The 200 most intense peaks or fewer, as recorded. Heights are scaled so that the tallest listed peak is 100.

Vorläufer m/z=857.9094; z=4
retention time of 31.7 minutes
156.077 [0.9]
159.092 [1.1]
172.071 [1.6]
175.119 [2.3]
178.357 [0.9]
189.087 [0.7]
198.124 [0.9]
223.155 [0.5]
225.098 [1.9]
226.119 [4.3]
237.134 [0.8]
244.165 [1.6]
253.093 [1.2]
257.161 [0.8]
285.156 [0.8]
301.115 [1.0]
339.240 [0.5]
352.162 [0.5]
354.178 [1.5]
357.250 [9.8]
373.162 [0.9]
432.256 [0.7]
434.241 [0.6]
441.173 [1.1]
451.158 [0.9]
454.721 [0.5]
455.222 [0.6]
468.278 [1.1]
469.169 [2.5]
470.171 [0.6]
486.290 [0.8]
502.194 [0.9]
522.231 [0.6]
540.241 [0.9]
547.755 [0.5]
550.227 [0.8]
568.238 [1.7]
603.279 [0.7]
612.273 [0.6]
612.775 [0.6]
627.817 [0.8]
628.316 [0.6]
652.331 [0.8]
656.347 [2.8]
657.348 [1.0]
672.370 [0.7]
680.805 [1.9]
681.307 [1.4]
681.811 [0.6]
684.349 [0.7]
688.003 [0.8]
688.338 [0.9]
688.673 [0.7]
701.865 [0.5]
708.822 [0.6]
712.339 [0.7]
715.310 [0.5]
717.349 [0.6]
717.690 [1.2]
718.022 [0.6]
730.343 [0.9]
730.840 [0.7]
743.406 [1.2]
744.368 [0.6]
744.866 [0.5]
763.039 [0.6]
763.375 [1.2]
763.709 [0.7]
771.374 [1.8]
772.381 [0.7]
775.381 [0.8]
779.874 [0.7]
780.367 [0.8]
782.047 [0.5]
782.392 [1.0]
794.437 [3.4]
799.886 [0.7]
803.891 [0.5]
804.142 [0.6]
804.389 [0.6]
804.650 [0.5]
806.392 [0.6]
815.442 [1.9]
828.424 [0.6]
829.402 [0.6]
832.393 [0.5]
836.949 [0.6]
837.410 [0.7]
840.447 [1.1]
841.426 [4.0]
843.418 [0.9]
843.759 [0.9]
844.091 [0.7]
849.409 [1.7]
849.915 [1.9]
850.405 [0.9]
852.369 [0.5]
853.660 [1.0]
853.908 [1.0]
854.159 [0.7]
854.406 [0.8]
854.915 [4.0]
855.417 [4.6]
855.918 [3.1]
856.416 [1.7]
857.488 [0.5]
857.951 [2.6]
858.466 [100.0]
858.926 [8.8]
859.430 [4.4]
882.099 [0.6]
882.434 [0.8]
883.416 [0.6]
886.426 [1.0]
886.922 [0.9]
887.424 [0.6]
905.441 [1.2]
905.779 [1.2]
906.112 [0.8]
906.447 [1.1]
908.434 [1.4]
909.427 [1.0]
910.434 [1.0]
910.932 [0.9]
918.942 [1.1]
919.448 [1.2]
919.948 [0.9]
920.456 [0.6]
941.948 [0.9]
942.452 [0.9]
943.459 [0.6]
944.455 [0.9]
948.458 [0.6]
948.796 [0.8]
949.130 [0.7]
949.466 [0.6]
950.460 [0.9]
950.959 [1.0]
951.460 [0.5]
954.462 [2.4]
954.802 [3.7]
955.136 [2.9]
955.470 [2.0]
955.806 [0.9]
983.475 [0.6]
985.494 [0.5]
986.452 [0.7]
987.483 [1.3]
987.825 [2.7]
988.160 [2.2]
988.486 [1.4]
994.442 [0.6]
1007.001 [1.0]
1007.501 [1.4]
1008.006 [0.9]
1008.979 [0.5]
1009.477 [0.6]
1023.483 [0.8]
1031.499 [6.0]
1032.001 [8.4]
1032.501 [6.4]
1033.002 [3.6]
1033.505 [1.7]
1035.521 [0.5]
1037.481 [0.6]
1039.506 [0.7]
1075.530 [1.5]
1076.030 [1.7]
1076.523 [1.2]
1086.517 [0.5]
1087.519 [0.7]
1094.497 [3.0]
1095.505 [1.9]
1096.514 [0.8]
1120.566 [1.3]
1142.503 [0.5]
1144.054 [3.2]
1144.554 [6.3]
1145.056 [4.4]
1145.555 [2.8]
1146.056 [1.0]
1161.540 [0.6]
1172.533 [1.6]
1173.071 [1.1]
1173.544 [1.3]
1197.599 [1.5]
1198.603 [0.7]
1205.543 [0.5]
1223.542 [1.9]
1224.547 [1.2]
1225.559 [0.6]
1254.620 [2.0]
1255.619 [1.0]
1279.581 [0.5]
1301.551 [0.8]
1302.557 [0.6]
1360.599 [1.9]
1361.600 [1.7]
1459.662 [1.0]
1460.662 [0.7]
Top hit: SEN[Deamidated]HVFADAIGHHIQNVVVHEGEHDSHGSIR
Est. probability: 95%
Alternative assignments: -
Formula: C146H218N48O49; Calculated monoisotopic mass: 3427.6042 Da; Error: +1.2 ppm; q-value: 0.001; Protein: AT4G23670 protein (At4g23670, Q9SUR0); Taxon: Arabidopsis thaliana; Precursor neutral mass: 3427.608 Da; Residues whose order the peaks leave open: S1-E2, N3-H4, A7-D8, A9-I10, N16-V17, G28-I30
Peak annotations:
| m/z | ion |
|---|---|
| 175.119 | y1 |
| 189.087 | a2 |
| 285.156 | y5^2+ |
| 352.162 | int(N[Deamidated]HV) |
| 432.256 | y4 |
| 441.173 | a4 |
| 451.158 | b4-18 |
| 454.721 | y8^2+ |
| 469.169 | b4 |
| 470.171 | b4 isotope |
| 540.241 | a5 |
| 547.755 | y10^2+ |
| 550.227 | b5-18 |
| 568.238 | b5 |
| 612.273 | y11^2+ |
| 612.775 | y11^2+ isotope |
| 656.347 | y6 |
| 657.348 | y6 isotope |
| 680.805 | y12^2+ |
| 681.307 | y12^2+ isotope |
| 681.811 | y12^2+ 2nd isotope |
| 708.822 | b13^2+ |
| 715.310 | b6 |
| 717.349 | y19^3+ |
| 717.690 | y19^3+ isotope |
| 718.022 | y19^3+ 2nd isotope |
| 730.343 | y13^2+ |
| 730.840 | y13^2+ isotope |
| 763.039 | y20^3+ |
| 763.375 | y20^3+ isotope |
| 763.709 | y20^3+ 2nd isotope |
| 771.374 | y7 |
| 772.381 | y7 isotope |
| 779.874 | y14^2+ |
| 782.047 | y21^3+ |
| 803.891 | y29^4+ |
| 804.142 | y29^4+ isotope |
| 804.389 | y29^4+ 2nd isotope |
| 829.402 | b15^2+ |
| 843.418 | y23^3+ |
| 843.759 | y23^3+ isotope |
| 844.091 | y23^3+ 2nd isotope |
| 853.660 | p-17^4+ |
| 853.908 | p-17^4+ isotope |
| 854.159 | p-17^4+ 2nd isotope |
| 854.406 | p-17^4+ 3rd isotope |
| 905.441 | y25^3+ |
| 905.779 | y25^3+ isotope |
| 906.112 | y25^3+ 2nd isotope |
| 906.447 | y25^3+ 3rd isotope |
| 908.434 | y8 |
| 941.948 | y17-17^2+ |
| 942.452 | y17-17^2+ isotope |
| 950.460 | y17^2+ |
| 950.959 | y17^2+ isotope |
| 951.460 | y17^2+ 2nd isotope |
| 954.462 | y26^3+ |
| 954.802 | y26^3+ isotope |
| 955.136 | y26^3+ 2nd isotope |
| 955.470 | y26^3+ 3rd isotope |
| 985.494 | b18^2+ |
| 987.483 | y27^3+ |
| 987.825 | y27^3+ isotope |
| 988.160 | y27^3+ 2nd isotope |
| 988.486 | y27^3+ 3rd isotope |
| 1007.001 | y18^2+ |
| 1007.501 | y18^2+ isotope |
| 1008.006 | y18^2+ 2nd isotope |
| 1037.481 | y9 |
| 1075.530 | y19^2+ |
| 1076.030 | y19^2+ isotope |
| 1076.523 | y19^2+ 2nd isotope |
| 1094.497 | y10 |
| 1095.505 | y10 isotope |
| 1096.514 | y10 2nd isotope |
| 1142.503 | b11 |
| 1144.054 | y20^2+ |
| 1144.554 | y20^2+ isotope |
| 1145.056 | y20^2+ 2nd isotope |
| 1145.555 | y20^2+ 3rd isotope |
| 1205.543 | y11-18 |
| 1223.542 | y11 |
| 1224.547 | y11 isotope |
| 1225.559 | y11 2nd isotope |
| 1279.581 | b12 |
| 1360.599 | y12 |
| 1361.600 | y12 isotope |
| 1459.662 | y13 |
| 1460.662 | y13 isotope |

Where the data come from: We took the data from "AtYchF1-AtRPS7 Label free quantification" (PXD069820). Biological source: Arabidopsis thaliana. The sample: material: whole seedlings; time: 11 days old. The enzyme used for digestion was trypsin. The mass spectrometer used was Orbitrap Fusion Lumos, with HCD as the fragmentation method.